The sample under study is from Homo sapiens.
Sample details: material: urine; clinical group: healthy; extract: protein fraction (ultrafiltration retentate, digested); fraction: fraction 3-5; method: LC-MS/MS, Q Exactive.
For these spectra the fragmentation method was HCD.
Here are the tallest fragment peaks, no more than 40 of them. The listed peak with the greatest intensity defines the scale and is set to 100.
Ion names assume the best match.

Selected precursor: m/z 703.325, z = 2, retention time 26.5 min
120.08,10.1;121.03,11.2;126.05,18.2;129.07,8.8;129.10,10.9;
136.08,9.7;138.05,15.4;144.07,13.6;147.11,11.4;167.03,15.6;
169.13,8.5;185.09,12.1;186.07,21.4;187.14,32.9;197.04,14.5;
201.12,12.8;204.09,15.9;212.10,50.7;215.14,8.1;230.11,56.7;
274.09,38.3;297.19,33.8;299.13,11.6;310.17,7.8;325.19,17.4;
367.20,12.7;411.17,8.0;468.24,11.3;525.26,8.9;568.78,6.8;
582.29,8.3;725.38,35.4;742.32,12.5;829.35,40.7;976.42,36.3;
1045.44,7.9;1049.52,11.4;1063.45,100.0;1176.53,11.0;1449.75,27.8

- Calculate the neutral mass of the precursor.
  1404.635 Da [(m/z − 1.00728) × 2].

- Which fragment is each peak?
  imm. F (120.08); b2 (129.07); y1-H2O (129.10); imm. Y (136.08); y1 (147.11); int(TI-CO) (187.14); int(IS) (201.12); b3-H2O (212.10); int(TI) (215.14); b3 (230.11); y2 (310.17); b4-H2O (325.19); y3 (367.20); y4 (468.24); y5 (582.29); y6 (742.32); y7 (829.35); y8 (976.42); y9-H2O (1045.44); y9 (1063.45); y10 (1176.53)

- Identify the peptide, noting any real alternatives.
  GATISFSC[Carbamidomethyl]NTGYK
Chance of being right: 0.99
Also possible: none in contention